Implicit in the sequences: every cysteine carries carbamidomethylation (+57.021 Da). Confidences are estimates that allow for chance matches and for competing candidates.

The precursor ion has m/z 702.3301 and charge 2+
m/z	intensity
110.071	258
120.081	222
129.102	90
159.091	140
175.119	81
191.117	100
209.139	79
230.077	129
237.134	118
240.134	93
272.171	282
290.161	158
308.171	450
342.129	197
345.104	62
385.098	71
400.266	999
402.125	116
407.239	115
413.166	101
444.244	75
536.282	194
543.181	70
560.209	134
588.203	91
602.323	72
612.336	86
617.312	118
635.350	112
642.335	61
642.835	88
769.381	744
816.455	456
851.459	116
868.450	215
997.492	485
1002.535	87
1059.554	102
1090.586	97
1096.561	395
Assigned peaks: 400.266 (y(3)) | 602.323 (y(5)) | 816.455 (y(7)) | 1002.535 (y(8)) | 1059.554 (y(9)) | 230.077 (b(2)) | 345.104 (b(3)) | 402.125 (b(4)) | 588.203 (b(5)) | 129.102 (y(1)-H2O) | 385.098 (b(4)-NH3) | 560.209 (a(5)) | 159.091 (imm(W))
Possible identities:
* DNDGWLTSDPRK (confident, 99%)
PTMs: none
Calculated monoisotopic mass: 1402.6477 Da
Explained intensity: 33%
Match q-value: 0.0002
Source protein: Fibrinogen beta chain (FGB, P02675)
Residues: 411-422
Taxon: Homo sapiens
Neutral mass: 1402.646 Da
Order taken from the database: D1-N2, L6-T7, S8-D9, P10-K12

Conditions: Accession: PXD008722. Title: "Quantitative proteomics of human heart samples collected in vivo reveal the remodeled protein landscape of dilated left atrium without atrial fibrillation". Sample source (organism): Homo sapiens. The sample: material: right atrium biopsy; clinical group: mitral valve regurgitation; fraction: 11. Proteins were subjected to digestion with trypsin. Spectra were acquired by HCD fragmentation; the instrument was Q Exactive.